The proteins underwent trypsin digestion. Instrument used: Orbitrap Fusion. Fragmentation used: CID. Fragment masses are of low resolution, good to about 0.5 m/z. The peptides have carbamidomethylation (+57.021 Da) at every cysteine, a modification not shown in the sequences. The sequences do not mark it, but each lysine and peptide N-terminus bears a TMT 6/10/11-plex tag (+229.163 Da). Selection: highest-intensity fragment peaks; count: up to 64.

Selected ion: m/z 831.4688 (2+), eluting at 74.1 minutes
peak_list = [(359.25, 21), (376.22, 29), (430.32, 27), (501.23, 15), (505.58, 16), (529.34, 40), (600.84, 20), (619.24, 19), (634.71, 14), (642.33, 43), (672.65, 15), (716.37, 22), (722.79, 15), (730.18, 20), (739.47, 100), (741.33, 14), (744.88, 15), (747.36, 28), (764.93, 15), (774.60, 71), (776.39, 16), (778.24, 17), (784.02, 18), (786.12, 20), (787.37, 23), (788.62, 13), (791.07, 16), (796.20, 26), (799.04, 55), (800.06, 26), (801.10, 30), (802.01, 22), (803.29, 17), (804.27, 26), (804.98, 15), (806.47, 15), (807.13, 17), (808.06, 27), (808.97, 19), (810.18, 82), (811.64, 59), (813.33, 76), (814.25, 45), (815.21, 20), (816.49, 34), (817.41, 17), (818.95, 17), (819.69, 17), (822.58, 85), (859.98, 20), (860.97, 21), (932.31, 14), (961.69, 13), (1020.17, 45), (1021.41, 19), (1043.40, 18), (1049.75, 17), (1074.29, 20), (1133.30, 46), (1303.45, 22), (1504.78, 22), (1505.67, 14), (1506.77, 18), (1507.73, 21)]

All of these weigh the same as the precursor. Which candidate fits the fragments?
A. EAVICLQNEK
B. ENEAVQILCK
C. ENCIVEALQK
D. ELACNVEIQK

(A)
Looking at matched b and y ions, we get 14 for A, 3 for B, 4 for C and 4 for D.

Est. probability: 0.99
Matched peaks: 822.58 -> p-H2O++, 1133.30 -> y7, 1020.17 -> y6, 642.33 -> b4, 529.34 -> b3, 376.22 -> y1, 747.36 -> y4, 430.32 -> b2, 1303.45 -> y9, 359.25 -> b1 or y1-NH3, 619.24 -> y3, 1043.40 -> b7, 501.23 -> a3